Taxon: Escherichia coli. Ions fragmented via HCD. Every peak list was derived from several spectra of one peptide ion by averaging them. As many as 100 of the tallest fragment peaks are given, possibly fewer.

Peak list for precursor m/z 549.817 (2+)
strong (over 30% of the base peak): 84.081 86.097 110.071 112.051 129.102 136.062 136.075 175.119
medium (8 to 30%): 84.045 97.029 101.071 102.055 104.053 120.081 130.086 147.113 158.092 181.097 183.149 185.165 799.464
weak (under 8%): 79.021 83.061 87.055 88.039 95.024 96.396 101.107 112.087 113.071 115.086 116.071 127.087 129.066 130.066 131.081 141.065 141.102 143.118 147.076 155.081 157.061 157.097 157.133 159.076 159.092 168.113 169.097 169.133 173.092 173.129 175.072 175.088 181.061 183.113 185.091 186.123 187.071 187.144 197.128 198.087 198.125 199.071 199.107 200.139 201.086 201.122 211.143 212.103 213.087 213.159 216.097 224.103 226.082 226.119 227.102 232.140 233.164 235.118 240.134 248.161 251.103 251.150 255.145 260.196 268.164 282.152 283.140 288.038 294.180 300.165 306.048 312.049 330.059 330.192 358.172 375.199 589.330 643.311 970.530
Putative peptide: KGNPLTLAER, probability 99%
Chemical formula: C47H83N15O15 | Order not shown by the fragments: P4-L5, T6-L7, A8-E9
Peak assignments: 84.05 E-18 immonium, 84.08 K-17 immonium, 86.10 L/I immonium, 87.06 N immonium, 101.11 a1, 102.06 E immonium, 112.09 R-17 immonium, 158.09 y1-17, 168.11 b2-18, 169.10 b2-17, 175.12 y1, 186.12 b2, 282.15 b3-18, 283.14 b3-17, 300.17 b3, 358.17 y3-17, 375.20 y3, 589.33 y5, 799.46 y7, 970.53 y9